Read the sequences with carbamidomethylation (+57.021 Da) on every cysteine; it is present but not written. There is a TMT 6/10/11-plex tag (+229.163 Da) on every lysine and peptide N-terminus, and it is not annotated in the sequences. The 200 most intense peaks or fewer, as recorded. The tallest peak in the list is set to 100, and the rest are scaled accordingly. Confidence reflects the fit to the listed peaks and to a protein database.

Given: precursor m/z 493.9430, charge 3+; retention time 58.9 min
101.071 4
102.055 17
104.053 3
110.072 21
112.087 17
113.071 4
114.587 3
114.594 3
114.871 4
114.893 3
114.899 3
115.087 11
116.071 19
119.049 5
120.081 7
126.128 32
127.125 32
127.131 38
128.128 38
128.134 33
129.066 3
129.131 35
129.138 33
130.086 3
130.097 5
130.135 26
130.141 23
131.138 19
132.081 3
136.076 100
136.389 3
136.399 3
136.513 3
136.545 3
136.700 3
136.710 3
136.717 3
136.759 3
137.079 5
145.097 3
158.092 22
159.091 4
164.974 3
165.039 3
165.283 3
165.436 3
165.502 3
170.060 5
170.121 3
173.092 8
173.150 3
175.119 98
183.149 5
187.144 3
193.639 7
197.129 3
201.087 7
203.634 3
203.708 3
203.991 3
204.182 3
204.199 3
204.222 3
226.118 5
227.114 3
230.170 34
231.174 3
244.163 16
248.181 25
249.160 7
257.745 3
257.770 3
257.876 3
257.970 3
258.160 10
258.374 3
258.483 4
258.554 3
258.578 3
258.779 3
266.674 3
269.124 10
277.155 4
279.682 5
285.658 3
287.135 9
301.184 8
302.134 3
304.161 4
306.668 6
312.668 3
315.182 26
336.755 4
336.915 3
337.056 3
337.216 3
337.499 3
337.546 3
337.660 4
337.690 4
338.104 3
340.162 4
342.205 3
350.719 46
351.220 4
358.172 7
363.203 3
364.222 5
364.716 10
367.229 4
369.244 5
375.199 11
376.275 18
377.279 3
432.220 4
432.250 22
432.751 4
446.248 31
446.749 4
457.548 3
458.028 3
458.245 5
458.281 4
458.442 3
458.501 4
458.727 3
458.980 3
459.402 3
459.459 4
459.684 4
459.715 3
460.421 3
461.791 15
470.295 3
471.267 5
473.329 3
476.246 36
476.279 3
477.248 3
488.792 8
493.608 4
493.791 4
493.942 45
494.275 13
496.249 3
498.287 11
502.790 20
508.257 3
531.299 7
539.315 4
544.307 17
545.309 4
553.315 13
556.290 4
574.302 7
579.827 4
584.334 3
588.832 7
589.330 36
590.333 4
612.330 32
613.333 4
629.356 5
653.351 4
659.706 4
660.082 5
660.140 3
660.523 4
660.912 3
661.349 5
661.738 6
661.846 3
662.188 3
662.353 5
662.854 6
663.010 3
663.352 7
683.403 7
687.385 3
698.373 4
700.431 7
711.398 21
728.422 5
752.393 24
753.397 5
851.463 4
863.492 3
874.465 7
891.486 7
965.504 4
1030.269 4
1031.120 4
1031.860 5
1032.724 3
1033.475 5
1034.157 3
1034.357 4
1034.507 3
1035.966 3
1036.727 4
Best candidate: RENVYLTAER (firm, 99%)
Mods: only the fixed ones | Chemical formula: C61[13C]4H107N18[15N]O20 | Backbone bonds with an ion: 9 of 9 | Neutral mass: 1478.807 Da
What each peak is: 102.055 is Imm-E, 112.087 is Imm-R-NH3, 126.128 is tag reporter, 127.125 is tag reporter, 127.131 is tag reporter, 128.128 is tag reporter, 128.134 is tag reporter, 129.131 is tag reporter, 129.138 is tag reporter, 130.135 is tag reporter, 130.141 is tag reporter, 131.138 is tag reporter, 136.076 is Imm-Y, 145.097 is internal-TA-CO, 158.092 is y1-NH3, 173.092 is internal-TA, 175.119 is y1, 193.639 is b1²⁺, 201.087 is internal-AE, 230.170 is tag ion, 231.174 is tag ion M+1, 249.160 is internal-YL-CO, 258.160 is b2²⁺, 277.155 is internal-YL, 287.135 is y2-NH3, 302.134 is internal-TAE, 304.161 is y2, 306.668 is b3-NH3²⁺, 315.182 is b3²⁺, 358.172 is y3-NH3, 364.716 is b4²⁺, 375.199 is y3, 446.248 is b5²⁺, 446.749 is b5²⁺ M+1, 476.246 is y4, 477.248 is y4 M+1, 493.942 is p³⁺, 494.275 is p³⁺ M+1, 498.287 is b2-NH3, 502.790 is b6²⁺, 544.307 is b7-H2O²⁺, 553.315 is b7²⁺, 579.827 is b8-H2O²⁺, 588.832 is b8²⁺, 589.330 is y5, 590.333 is y5 M+1, 612.330 is b3-NH3, 613.333 is b3-NH3 M+1, 629.356 is b3, 653.351 is b9²⁺, 700.431 is a4, 711.398 is b4-NH3, 728.422 is b4, 752.393 is y6, 753.397 is y6 M+1, 851.463 is y7, 863.492 is a5, 874.465 is b5-NH3, 891.486 is b5, 965.504 is y8

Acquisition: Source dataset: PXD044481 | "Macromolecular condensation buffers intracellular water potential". The analysed material came from Mus musculus. Experimental condition: material: primary lung fibroblasts; tmt channels: control, hypoosmotic, hyperosmotic, low temperature, high temperature (duplicates) mixed in one run. Digested with trypsin. Mass spectrometer: Q Exactive. Fragmentation method: HCD.